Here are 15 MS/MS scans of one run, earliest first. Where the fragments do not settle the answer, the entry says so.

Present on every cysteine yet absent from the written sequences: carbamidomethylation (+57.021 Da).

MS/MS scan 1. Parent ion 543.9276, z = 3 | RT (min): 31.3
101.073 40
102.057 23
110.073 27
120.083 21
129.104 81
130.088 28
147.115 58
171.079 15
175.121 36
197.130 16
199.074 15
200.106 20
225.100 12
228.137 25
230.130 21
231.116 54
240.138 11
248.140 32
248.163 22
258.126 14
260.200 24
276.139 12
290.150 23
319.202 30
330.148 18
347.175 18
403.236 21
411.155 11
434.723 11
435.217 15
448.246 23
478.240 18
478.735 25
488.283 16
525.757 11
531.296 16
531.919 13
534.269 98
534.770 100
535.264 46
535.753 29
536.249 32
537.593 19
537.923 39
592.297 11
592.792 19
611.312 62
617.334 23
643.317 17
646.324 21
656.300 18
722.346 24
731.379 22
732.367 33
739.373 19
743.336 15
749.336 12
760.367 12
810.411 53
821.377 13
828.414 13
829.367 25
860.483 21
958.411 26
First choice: QSETLDSHN[Deamidated]ELAER [90%]; alternatively QSETLDSHNELAER with an M+1 precursor [5%]
Deamidation and a 13C precursor both add about 1 Da.
Bonds covered: 8 of 13 | From protein: Large ribosomal subunit assembly factor BipA (typA, A0AAW9JUU0) | Observed mass: 1628.761 Da | Residues whose order the peaks leave open: Q1-E3, E10-E13
Marked peaks for the leading candidate: 101.073: a1, 102.057: immonium E, 110.073: immonium H, 175.121: y1, 199.074: b2-17, 435.217: y7^2, 478.735: y8^2, 536.249: y9^2, 537.923: p-18^3, 592.792: y10^2, 617.334: y5, 643.317: y11^2, 656.300: b6-18, 732.367: y6, 743.336: b7-18

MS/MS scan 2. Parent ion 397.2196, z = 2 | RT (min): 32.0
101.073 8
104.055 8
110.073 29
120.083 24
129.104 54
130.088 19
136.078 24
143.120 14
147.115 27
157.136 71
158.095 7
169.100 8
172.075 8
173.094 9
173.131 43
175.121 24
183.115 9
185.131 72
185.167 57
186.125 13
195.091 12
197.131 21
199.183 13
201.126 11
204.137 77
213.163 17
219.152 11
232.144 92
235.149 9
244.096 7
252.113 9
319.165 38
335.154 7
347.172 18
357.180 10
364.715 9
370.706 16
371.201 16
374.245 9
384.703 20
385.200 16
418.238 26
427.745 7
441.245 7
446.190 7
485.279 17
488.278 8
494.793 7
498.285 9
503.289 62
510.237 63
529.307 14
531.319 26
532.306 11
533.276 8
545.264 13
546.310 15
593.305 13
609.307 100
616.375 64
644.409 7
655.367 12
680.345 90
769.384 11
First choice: IAVYDGR [99%]
Bonds covered: 6 of 6 | Observed mass: 792.425 Da | Residues whose order the peaks leave open: none
Marked peaks: 136.078: immonium Y, 157.136: a2, 158.095: y1-17, 175.121: y1, 185.131: b2, 232.144: y2, 347.172: y3, 510.237: y4, 609.307: y5, 680.345: y6

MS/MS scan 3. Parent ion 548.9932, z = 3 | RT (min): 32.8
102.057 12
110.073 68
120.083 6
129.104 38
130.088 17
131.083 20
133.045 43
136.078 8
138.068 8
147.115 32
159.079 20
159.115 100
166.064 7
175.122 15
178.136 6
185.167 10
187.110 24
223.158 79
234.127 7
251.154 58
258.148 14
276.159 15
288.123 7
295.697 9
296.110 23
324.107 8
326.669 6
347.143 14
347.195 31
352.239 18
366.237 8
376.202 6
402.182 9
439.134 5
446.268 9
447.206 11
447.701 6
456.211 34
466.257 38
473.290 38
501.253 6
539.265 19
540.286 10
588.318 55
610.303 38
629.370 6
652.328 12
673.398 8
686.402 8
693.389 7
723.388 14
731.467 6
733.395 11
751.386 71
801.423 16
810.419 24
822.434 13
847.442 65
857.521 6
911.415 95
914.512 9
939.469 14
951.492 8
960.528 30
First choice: IHGKPVVIN[Deamidated]GPTVANK [80%]
Observed mass: 1643.958 Da
Marked peaks: 110.073: immonium H, 129.104: y1-18, 130.088: y1-17, 131.083: y2^2, 147.115: y1, 223.158: a2, 251.154: b2, 258.148: y5-17^2, 366.237: b7^2, 629.370: y6, 731.467: b7, 801.423: y8, 914.512: y9

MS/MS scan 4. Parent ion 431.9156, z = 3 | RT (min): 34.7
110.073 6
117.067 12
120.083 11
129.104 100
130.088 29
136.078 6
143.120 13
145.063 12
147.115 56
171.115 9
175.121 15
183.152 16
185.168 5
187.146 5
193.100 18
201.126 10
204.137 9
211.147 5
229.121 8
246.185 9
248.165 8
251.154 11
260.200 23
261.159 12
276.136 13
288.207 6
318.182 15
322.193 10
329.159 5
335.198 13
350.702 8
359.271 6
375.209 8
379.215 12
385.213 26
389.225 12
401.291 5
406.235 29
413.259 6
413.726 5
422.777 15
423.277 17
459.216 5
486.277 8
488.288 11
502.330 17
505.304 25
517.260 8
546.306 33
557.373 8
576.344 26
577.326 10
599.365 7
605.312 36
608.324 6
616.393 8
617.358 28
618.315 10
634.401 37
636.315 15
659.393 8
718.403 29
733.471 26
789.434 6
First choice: LHAGPEIAVASTK [99%]
Bonds covered: 10 of 12 | Observed mass: 1292.725 Da | Residues whose order the peaks leave open: L1-H2, P5-E6
Marked peaks: 110.073: immonium H, 129.104: y1-18, 130.088: y1-17, 147.115: y1, 248.165: y2, 251.154: b2, 322.193: b3, 335.198: y3, 350.702: b7-18^2, 379.215: b4, 406.235: y4, 505.304: y5, 576.344: y6, 605.312: b6, 718.403: b7, 789.434: b8

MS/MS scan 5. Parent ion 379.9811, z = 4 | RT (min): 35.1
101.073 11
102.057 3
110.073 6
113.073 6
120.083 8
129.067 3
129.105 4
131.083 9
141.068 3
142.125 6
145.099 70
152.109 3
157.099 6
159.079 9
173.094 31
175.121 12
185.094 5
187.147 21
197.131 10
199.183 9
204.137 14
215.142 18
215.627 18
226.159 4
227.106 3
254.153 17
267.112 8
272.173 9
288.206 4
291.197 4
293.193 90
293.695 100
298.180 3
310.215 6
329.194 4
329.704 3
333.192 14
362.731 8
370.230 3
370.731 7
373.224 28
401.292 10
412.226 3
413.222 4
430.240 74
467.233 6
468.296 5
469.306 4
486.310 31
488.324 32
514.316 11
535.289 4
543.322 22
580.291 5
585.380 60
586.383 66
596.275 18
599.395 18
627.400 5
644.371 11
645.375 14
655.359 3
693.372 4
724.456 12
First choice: VGANSHLLPINRPK with an M+1 precursor [80%]
Observed mass: 1515.895 Da (M+1 peak)
Marked peaks: 110.073: immonium H, 129.105: a2, 157.099: b2, 226.159: y2-18, 362.731: y6^2, 514.316: y4, 627.400: y5, 724.456: y6

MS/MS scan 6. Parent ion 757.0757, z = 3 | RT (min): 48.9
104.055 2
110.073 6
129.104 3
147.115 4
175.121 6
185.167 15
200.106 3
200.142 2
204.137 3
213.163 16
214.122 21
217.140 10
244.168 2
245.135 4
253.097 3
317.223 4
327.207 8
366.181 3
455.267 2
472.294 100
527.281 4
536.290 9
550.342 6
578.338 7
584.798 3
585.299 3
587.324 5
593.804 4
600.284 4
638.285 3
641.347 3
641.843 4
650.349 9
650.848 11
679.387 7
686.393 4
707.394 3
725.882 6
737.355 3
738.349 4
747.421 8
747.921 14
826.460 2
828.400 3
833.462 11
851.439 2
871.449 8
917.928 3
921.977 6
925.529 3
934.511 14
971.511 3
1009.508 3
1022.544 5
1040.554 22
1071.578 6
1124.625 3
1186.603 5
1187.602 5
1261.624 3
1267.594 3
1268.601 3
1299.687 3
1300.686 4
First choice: VNIVTPNGLVYDHNANMVVAK with an M+1 precursor [90%]
Bonds covered: 7 of 20 | From protein: ATP synthase epsilon chain (atpC, A0AAW9JPK5) | Observed mass: 2268.205 Da (M+1 peak) | Residues whose order the peaks leave open: V1-N2, P6-V10, Y11-V18, V19-A20
Marked peaks: 104.055: immonium M, 110.073: immonium H, 129.104: y1-18, 147.115: y1, 200.142: y2-18, 214.122: b2, 317.223: y3, 327.207: b3, 871.449: y16^2, 921.977: y17^2, 971.511: y18^2, 1261.624: y11

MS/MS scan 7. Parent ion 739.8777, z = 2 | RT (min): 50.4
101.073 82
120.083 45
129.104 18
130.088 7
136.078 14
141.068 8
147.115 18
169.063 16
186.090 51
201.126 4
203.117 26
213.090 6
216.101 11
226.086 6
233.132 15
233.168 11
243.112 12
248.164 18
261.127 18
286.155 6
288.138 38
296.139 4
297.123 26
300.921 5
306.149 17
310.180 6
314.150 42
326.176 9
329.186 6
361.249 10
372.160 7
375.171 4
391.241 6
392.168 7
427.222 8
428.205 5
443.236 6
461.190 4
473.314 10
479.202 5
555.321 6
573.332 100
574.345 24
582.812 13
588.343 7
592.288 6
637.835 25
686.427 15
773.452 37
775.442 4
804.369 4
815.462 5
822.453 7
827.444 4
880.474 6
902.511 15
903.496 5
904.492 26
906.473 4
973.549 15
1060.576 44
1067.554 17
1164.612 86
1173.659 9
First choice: ANQPYMSLPDITK with an M+1 precursor [90%]
Bonds covered: 9 of 12 | From protein: Pyrrolidone-carboxylate peptidase (pcp, A0AAW9JSJ0) | Observed mass: 1477.741 Da (M+1 peak) | Residues whose order the peaks leave open: A1-N2, S7-L8, P9-D10
Marked peaks: 101.073: immonium Q, 129.104: y1-18, 130.088: y1-17, 136.078: immonium Y, 147.115: y1, 169.063: b2-17, 186.090: b2, 201.126: int(SL), 213.090: int(PD), 233.132: int(PY-28), 243.112: int(NQ), 248.164: y2, 261.127: int(PY), 286.155: a3, 296.139: b3-18, 297.123: b3-17, 314.150: b3, 326.176: int(LPD), 361.249: y3, 392.168: int(PYM), 427.222: int(PDIT), 479.202: int(PYMS), 555.321: y5-18, 573.332: y5, 582.812: y10^2, 592.288: int(PYMSL), 637.835: y11-18^2, 773.452: y7, 904.492: y8, 1067.554: y9, 1164.612: y10

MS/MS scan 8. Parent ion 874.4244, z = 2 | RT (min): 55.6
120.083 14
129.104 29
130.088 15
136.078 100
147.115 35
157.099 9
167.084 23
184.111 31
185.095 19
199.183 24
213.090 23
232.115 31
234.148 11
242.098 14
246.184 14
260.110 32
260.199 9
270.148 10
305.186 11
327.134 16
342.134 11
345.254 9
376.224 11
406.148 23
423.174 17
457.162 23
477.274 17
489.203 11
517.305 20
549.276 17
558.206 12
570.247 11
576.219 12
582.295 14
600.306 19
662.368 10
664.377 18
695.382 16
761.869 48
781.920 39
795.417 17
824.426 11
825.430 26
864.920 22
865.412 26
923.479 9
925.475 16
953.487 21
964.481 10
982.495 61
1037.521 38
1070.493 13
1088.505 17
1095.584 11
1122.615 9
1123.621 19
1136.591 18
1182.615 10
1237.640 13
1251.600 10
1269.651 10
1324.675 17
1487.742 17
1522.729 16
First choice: QMYSTVNQMFGDVVK with an M+1 precursor [99%]
Bonds covered: 12 of 14 | From protein: Pyruvate carboxylase (RAK27_16805, A0AAW9K6R5) | Observed mass: 1746.834 Da (M+1 peak) | Residues whose order the peaks leave open: Q1-M2, G11-D12
Marked peaks: 120.083: immonium F, 129.104: y1-18, 130.088: y1-17, 136.078: immonium Y, 147.115: y1, 232.115: a2, 242.098: b2-18, 246.184: y2, 260.110: b2, 345.254: y3, 406.148: b3-17, 423.174: b3, 517.305: y5, 664.377: y6, 795.417: y7, 864.920: p-18^2, 865.412: p-17^2, 923.479: y8, 1037.521: y9, 1136.591: y10, 1237.640: y11, 1324.675: y12, 1487.742: y13

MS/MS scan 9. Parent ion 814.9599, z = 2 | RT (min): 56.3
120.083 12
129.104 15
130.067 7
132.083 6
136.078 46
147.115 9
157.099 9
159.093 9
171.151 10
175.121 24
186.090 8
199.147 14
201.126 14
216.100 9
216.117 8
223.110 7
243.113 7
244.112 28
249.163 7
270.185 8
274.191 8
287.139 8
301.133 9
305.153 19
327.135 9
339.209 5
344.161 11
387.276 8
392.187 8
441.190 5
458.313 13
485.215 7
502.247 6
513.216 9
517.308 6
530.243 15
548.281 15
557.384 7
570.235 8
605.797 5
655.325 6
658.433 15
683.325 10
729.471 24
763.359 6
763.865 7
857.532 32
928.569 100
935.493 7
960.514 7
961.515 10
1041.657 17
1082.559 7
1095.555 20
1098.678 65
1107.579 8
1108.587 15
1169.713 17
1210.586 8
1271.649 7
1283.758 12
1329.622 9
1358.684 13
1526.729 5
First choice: GWTNAGIAQATVALVR with an M+1 precursor [99%]
Bonds covered: 14 of 15 | From protein: L-lactate dehydrogenase (RAK27_01340, A0AAW9JLM7) | Observed mass: 1627.905 Da (M+1 peak) | Residues whose order the peaks leave open: G1-W2
Marked peaks: 159.093: immonium W, 175.121: y1, 186.090: int(NA), 201.126: int(TV), 216.100: int(TN), 216.117: a2, 243.113: int(NAG), 244.112: b2, 274.191: y2, 287.139: int(TNA), 344.161: int(TNAG), 387.276: y3, 441.190: b4-18, 458.313: y4, 502.247: a5, 513.216: b5-17, 530.243: b5, 557.384: y5, 570.235: b6-17, 658.433: y6, 683.325: b7-17, 729.471: y7, 857.532: y8, 928.569: y9, 1041.657: y10, 1098.678: y11, 1169.713: y12, 1283.758: y13

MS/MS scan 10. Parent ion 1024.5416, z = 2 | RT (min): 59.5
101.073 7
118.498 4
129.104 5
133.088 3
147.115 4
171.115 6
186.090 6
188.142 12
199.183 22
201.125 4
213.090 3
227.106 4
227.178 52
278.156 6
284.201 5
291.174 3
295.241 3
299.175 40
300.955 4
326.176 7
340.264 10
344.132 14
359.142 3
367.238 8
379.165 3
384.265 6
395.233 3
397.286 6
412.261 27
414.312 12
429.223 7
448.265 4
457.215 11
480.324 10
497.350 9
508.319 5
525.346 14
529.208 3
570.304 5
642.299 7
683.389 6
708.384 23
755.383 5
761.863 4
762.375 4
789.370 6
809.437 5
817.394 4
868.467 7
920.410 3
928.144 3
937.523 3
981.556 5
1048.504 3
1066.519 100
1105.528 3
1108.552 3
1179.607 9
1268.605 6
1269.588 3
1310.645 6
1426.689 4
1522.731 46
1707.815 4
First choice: LLIGQPDMIPCTPYGIMK with an M+1 precursor [99%]
Bonds covered: 12 of 17 | From protein: Bifunctional protein FolD (folD, A0AAW9JXU3) | Observed mass: 2047.069 Da (M+1 peak) | Residues whose order the peaks leave open: P6-D7, P10-C11, P13-Y14, G15-I16
Marked peaks: 101.073: immonium Q, 129.104: y1-18, 147.115: y1, 171.115: int(IG), 186.090: int(GQ), 199.183: a2, 213.090: int(PD), 227.178: b2, 278.156: y2, 284.201: int(LIG), 299.175: int(IGQ), 340.264: b3, 344.132: int(PDM), 359.142: int(PCT), 397.286: b4, 412.261: int(LIGQ), 448.265: y4, 457.215: int(PDMI), 497.350: a5, 508.319: b5-17, 525.346: b5, 708.384: y6, 761.863: y13^2, 809.437: y7, 868.467: b8, 981.556: b9, 1048.504: y9-18, 1066.519: y9, 1179.607: y10, 1310.645: y11, 1522.731: y13, 1707.815: y15

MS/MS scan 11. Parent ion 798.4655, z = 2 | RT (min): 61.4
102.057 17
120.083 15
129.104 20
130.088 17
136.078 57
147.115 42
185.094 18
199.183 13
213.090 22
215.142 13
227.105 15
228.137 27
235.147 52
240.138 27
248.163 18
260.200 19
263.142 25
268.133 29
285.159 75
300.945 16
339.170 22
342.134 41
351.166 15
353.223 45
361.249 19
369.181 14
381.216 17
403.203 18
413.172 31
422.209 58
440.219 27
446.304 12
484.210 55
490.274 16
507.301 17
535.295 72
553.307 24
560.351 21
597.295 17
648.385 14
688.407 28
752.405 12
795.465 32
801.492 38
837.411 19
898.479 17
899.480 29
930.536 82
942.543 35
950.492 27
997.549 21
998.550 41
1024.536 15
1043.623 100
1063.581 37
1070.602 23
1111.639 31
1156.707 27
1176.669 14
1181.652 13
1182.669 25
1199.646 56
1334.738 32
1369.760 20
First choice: N[Ammonia-loss]GIATLIELQNSVIK [40%]
Observed mass: 1594.916 Da
Marked peaks: 102.057: immonium E, 129.104: y1-18, 130.088: y1-17, 147.115: y1, 240.138: a3, 260.200: y2, 268.133: b3, 339.170: b4, 422.209: b5-18, 440.219: b5, 446.304: y4, 535.295: b6-18, 553.307: b6, 560.351: y5, 648.385: b7-18, 688.407: y6, 801.492: y7, 930.536: y8, 1043.623: y9, 1156.707: y10

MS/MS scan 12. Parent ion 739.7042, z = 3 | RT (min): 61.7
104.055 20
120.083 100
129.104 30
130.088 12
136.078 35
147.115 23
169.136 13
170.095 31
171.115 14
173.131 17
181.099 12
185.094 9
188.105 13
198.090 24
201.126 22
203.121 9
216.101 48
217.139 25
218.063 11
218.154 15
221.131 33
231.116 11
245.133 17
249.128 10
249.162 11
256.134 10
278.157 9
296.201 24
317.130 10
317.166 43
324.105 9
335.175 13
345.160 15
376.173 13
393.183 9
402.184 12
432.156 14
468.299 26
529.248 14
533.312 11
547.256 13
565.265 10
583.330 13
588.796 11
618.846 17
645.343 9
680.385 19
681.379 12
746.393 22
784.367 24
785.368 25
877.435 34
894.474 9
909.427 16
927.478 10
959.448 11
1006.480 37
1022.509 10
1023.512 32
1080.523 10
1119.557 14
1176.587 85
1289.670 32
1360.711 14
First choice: GGTFGSFTTAIGLEMYDHLAK with an M+1 precursor [99%]
Bonds covered: 13 of 20 | Observed mass: 2216.091 Da (M+1 peak) | Residues whose order the peaks leave open: G1-T3, G5-T9, H18-L19
Marked peaks: 104.055: immonium M, 120.083: immonium F, 129.104: y1-18, 130.088: y1-17, 136.078: immonium Y, 147.115: y1, 171.115: int(IG), 188.105: a3, 198.090: b3-18, 201.126: y2-17, 216.101: b3, 218.154: y2, 221.131: int(TF-28), 231.116: int(TF-18), 249.128: int(TF), 345.160: b4-18, 393.183: int(TFGS), 402.184: b5-18, 468.299: y4, 529.248: int(YDHL), 583.330: y5, 588.796: y10^2, 645.343: y11^2, 746.393: y6, 877.435: y7, 909.427: b10-18, 927.478: y17^2, 1006.480: y8, 1022.509: b11-18, 1023.512: b11-18 M+1, 1119.557: y9, 1176.587: y10, 1289.670: y11, 1360.711: y12

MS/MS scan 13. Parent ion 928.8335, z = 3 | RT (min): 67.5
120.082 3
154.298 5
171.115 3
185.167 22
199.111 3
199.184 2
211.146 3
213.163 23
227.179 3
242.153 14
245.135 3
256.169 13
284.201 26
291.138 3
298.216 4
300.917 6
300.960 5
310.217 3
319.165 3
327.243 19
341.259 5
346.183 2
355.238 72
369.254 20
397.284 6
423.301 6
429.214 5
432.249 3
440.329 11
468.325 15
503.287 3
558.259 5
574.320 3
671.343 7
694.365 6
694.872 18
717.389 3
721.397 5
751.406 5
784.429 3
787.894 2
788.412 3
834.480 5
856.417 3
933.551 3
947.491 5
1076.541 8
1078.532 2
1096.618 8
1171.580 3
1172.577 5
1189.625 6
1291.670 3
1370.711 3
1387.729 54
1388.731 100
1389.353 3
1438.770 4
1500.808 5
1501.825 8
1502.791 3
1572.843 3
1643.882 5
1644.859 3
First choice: LVETLKNDFEQQEIYVLFAALGDK with an M+1 precursor [90%]
Bonds covered: 11 of 23 | From protein: Dihydrofolate synthase/folylpolyglutamate synthase (RAK27_16295, A0AAW9K7N2) | Observed mass: 2783.479 Da (M+1 peak) | Residues whose order the peaks leave open: L1-V2, E3-E10, Q11-E13, G22-K24
Marked peaks: 120.082: immonium F, 185.167: a2, 213.163: b2, 319.165: y3, 432.249: y4, 503.287: y5, 574.320: y6, 721.397: y7, 787.894: b13^2, 834.480: y8, 933.551: y9, 1096.618: y10, 1189.625: b10

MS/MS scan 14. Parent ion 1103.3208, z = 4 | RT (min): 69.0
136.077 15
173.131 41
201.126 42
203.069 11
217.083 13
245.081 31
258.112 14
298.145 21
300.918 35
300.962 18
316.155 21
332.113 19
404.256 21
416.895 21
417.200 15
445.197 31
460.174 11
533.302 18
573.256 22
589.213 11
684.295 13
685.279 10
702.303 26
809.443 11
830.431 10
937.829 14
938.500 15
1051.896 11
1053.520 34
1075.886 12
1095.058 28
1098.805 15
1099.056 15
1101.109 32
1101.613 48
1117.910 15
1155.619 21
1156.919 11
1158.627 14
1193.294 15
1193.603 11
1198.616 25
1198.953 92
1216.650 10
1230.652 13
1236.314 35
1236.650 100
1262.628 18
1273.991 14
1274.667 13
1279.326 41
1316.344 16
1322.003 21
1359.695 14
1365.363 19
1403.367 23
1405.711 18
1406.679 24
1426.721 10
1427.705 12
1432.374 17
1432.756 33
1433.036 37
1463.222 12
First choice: LSDEQELEIEALLDHEIDDLPRPSAVGLGTVDEYLEGSLK with an M+2 precursor [90%]
Bonds covered: 18 of 39 | From protein: Phosphoglucosamine mutase (glmM, A0AAW9JVI3) | Observed mass: 4409.254 Da (M+2 peak) | Residues whose order the peaks leave open: E10-L13, H15-D18, L20-V31, Y34-L35, G37-K40
Marked peaks: 136.077: immonium Y, 173.131: a2, 201.126: b2, 203.069: int(SD), 217.083: int(DE-28), 245.081: int(DE), 258.112: int(EQ), 298.145: b3-18, 316.155: b3, 332.113: int(SDE), 404.256: y4, 417.200: a4, 445.197: b4, 460.174: int(SDEQ), 533.302: y5, 573.256: b5, 684.295: b6-18, 685.279: b6-17, 702.303: b6, 809.443: y7, 938.500: y8, 1053.520: y9, 1101.109: y21^2, 1101.613: y21^2 M+1, 1117.910: y31^3, 1155.619: y32^3, 1158.627: y22^2, 1198.616: y33^3, 1198.953: y33^3 M+1, 1236.314: y34^3, 1236.650: y34^3 M+1, 1279.326: y35^3, 1322.003: y36^3, 1403.367: y38^3, 1405.711: y26^2, 1406.679: y13-17, 1432.374: y39^3, 1463.222: y27^2

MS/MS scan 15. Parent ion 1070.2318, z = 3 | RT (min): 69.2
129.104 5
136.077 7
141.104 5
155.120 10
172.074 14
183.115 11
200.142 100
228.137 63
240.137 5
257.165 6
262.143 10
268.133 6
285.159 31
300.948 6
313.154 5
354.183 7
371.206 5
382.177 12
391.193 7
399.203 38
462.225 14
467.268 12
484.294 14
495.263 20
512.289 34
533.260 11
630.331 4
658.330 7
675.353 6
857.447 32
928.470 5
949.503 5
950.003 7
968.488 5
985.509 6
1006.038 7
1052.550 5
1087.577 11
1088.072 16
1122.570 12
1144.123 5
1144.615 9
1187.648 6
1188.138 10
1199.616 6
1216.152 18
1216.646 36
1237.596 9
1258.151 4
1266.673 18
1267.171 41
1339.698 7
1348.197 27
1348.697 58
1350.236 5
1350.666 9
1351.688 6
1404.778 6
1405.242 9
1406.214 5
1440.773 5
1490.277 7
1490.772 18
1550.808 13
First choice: NIGNIYTGSLYLSFISLLDHQPNLAAEDK with an M+2 precursor [99%]
Bonds covered: 18 of 28 | From protein: Hydroxymethylglutaryl-CoA synthase (RAK27_11100, A0AAW9K688) | Observed mass: 3207.674 Da (M+2 peak) | Residues whose order the peaks leave open: N1-I2, G8-S9, S13-I15, S16-L18, P22-L24, A26-E27, D28-K29
Marked peaks: 129.104: y1-18, 136.077: immonium Y, 172.074: int(GN), 200.142: a2, 228.137: b2, 257.165: a3, 262.143: y2, 268.133: b3-17, 285.159: b3, 371.206: a4, 382.177: b4-17, 399.203: b4, 462.225: y4, 467.268: int(PNLAA), 484.294: a5, 495.263: b5-17, 512.289: b5, 533.260: y5, 658.330: b6-17, 675.353: b6, 857.447: y8, 949.503: y17^2, 950.003: y17^2 M+1, 968.488: y9-17, 985.509: y9, 1006.038: y18^2, 1087.577: y19^2, 1088.072: y19^2 M+1, 1122.570: y10, 1144.123: y20^2, 1144.615: y20^2 M+1, 1216.152: y22^2, 1216.646: y22^2 M+1, 1237.596: y11, 1258.151: y23-17^2, 1266.673: y23^2, 1267.171: y23^2 M+1, 1339.698: y24-17^2, 1348.197: y24^2, 1348.697: y24^2 M+1, 1490.277: y27^2, 1490.772: y27^2 M+1, 1550.808: y14

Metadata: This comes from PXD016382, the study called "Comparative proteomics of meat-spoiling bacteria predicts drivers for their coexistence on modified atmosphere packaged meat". Sample details: material: bacterial cells; medium: meat simulation medium; time: exponential growth phase. Cleaved with trypsin. Setup: Q Exactive HF-X, HCD.